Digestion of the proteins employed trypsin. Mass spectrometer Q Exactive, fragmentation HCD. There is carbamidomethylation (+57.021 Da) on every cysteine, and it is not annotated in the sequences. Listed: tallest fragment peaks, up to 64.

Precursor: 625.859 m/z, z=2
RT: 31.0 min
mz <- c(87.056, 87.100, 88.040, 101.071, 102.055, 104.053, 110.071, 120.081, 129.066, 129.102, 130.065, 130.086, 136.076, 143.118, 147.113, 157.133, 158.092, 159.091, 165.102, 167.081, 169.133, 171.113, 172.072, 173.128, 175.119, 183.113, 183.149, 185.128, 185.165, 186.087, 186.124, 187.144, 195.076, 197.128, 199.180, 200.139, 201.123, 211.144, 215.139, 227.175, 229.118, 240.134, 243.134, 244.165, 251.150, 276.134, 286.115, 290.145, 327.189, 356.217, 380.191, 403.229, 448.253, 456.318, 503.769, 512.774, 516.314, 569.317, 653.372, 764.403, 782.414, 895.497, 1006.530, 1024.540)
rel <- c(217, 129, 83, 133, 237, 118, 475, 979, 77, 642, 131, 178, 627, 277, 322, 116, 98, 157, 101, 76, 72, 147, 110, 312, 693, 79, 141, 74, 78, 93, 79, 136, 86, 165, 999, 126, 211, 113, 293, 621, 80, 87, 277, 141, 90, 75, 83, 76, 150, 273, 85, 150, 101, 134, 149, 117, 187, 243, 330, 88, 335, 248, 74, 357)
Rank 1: ILEIEHLLDR (high, 99%)
Mods: none | Elemental formula: C56H95N15O17 | Share of listed intensity explained: 52% | Bond coverage: 9 of 9 | Observed mass: 1249.703 Da | Stretches of unproven order: none
Ion assignments:
* 199.18 = a2
* 175.12 = y1
* 227.18 = b2
* 110.07 = immonium H
* 1024.54 = y8
* 782.41 = y6
* 653.37 = y5
* 215.14 = int(LE-CO)
* 243.13 = int(LE)
* 356.22 = b3
* 895.50 = y7
* 569.32 = y9++
* 102.06 = immonium E
* 201.12 = int(LD-CO)
* 516.31 = y4
* 327.19 = y5++
* 403.23 = y3
* 503.77 = y8-H2O++
* 512.77 = y8++
* 448.25 = y7++
* 158.09 = y1-NH3
* 251.15 = int(HL)
* 764.40 = y6-H2O
* 380.19 = int(IEH)
* 88.04 = immonium D
* 229.12 = int(LD)
* 290.15 = y2
* 1006.53 = y8-H2O